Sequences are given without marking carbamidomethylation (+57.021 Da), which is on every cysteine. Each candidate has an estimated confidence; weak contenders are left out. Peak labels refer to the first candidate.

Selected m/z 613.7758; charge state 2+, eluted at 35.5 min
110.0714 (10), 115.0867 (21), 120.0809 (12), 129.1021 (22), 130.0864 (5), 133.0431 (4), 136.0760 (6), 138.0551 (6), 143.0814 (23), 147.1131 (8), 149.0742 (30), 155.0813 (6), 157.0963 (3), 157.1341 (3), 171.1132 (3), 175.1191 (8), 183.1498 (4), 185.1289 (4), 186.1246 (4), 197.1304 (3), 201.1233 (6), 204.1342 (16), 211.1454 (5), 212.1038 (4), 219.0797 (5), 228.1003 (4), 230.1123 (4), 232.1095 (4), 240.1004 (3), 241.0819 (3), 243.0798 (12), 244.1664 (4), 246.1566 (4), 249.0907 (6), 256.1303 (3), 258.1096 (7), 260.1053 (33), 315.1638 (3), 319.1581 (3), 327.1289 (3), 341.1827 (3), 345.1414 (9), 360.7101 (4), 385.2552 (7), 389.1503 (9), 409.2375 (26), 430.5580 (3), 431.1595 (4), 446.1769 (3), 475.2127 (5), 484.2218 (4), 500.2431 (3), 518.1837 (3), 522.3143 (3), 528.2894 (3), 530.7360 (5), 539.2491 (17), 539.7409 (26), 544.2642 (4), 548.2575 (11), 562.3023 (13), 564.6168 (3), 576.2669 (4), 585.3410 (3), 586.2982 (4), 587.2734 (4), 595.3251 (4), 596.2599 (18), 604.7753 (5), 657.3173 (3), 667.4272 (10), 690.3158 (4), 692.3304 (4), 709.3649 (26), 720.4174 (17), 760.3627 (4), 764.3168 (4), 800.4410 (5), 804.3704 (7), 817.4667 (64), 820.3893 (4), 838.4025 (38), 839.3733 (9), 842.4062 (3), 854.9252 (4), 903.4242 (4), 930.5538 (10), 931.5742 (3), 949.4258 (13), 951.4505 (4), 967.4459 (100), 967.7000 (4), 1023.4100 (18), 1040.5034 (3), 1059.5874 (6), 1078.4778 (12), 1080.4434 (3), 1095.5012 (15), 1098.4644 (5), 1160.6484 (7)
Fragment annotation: 147.1131: y1+ +K, 204.1342: y2+ +G, 319.1581: y3+ +D, 562.3023: y5+ +SR, 709.3649: y6+ +F, 838.4025: y7+ +E, 967.4459: y8+ +E, 484.2218: y8++, 1095.5012: y9+ +Q, 548.2575: y9++, 260.1053: b2+ +MQ, 389.1503: b3+ +E, 518.1837: b4+ +E, 1023.4100: b8+, 1080.4434: b9+ +G, 129.1021: y1-H2O+, 130.0864: y1-NH3+, 186.1246: y2-H2O+, 692.3304: y6-NH3+, 820.3893: y7-H2O+, 949.4258: y8-H2O+, 1078.4778: y9-NH3+, 539.2491: y9-H2O++, 539.7409: y9-NH3++, 243.0798: b2-NH3+, 232.1095: a2+, 604.7753: precursor-H2O++, 230.1123: int(QE-CO), 258.1096: int(QE), 120.0809: imm(F)
Top candidate: MQEEFSRDGK
How sure: very high
PTMs: none | Formula: C50H79N15O19S | Monoisotopic mass: 1225.5397 Da | Precursor error: -2.2 ppm | Cleavages seen: 8 of 9

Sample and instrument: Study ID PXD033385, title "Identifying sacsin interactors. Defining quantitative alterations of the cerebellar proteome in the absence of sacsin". Organisms in this study: Homo sapiens and Mus musculus. The sample: strain: C57BL/6; material: cerebellum; genotype: wild type; extract: whole tissue lysate (8 M urea); method: Orbitrap Exploris 480. Digest: trypsin. Dissociation method: HCD.